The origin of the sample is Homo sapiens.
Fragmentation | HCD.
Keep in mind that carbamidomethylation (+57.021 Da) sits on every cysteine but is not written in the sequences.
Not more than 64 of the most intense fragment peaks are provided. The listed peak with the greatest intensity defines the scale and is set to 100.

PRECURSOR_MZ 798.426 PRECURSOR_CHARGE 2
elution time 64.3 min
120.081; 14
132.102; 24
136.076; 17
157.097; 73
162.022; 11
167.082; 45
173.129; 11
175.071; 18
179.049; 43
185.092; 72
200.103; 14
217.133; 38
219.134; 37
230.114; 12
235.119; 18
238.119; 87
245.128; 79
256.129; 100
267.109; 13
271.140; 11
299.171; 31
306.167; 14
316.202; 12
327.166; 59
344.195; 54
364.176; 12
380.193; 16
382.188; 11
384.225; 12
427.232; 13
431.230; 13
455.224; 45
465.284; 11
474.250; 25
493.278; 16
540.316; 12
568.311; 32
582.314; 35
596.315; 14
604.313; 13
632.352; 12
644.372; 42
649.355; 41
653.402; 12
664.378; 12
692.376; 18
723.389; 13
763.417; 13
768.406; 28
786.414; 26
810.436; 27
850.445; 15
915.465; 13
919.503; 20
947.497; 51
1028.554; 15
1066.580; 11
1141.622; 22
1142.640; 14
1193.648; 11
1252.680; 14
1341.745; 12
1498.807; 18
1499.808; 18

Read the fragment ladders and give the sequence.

The precursor's neutral mass is 1594.837 Da, given m/z 798.426 and charge 2+.

Series: y; read from: C-terminus; start: water plus a proton (19.018):
y1 132.102: +113.084 = L/I
y2 219.134: +87.032 = S
y3 306.167: +87.033 = S
y ion 649.355: +343.188 = a gap, not read here
y ion 786.414: +137.059 = H
y ion 915.465: +129.051 = E
y ion 1028.554: +113.089 = L/I
y ion 1141.622: +113.068 = L/I
From the last y ion to the intact peptide (MH+): 454.22 = a gap, not read here

b-ion series, N-terminus onward, starting at 1.007 (a proton):
b2 185.092: +184.085 = tentatively P + S, order unknown
b3 256.129: +71.037 = A
b4 327.166: +71.037 = A
b5 455.224: +128.058 = Q
b6 568.311: +113.087 = L/I
b8 810.436: +242.125 = tentatively E + L/I, or K + N, order unknown
b9 947.497: +137.061 = H

These singly charged ions give only part of the sequence: {184.085}AAQLLEH{343.188}SSL. I and L are not distinguished.

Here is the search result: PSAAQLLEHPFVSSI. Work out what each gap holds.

The gap of 184.085 is PS, calculated 184.085.
The gap of 343.188 is PFV, calculated 343.190.
Total: 1594.836 Da calculated, 1594.837 Da from the precursor.

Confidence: confident, 99%
Explained peaks: 120.081 F immonium, 132.102 y1, 157.097 a2, 167.082 b2-H2O, 175.071 int(SS), 185.092 b2, 200.103 int(AQ), 217.133 int(PF-CO), 219.134 y2, 230.114 int(SAA), 235.119 int(HP), 238.119 b3-H2O, 245.128 int(PF), 256.129 b3, 267.109 int(EH), 271.140 int(AAQ), 299.171 a4, 306.167 y3, 327.166 b4, 344.195 int(PFV), 380.193 int(LEH), 382.188 int(HPF), 384.225 int(AAQL), 427.232 a5, 431.230 int(PFVS), 455.224 b5, 474.250 b9^2+, 493.278 int(LLEH), 540.316 a6, 568.311 b6, 596.315 b11^2+, 649.355 y6, 768.406 y7-H2O, 786.414 y7, 810.436 b8, 915.465 y8, 919.503 a9, 947.497 b9, 1028.554 y9, 1141.622 y10, 1498.807 y14, 1499.808 y14 iso1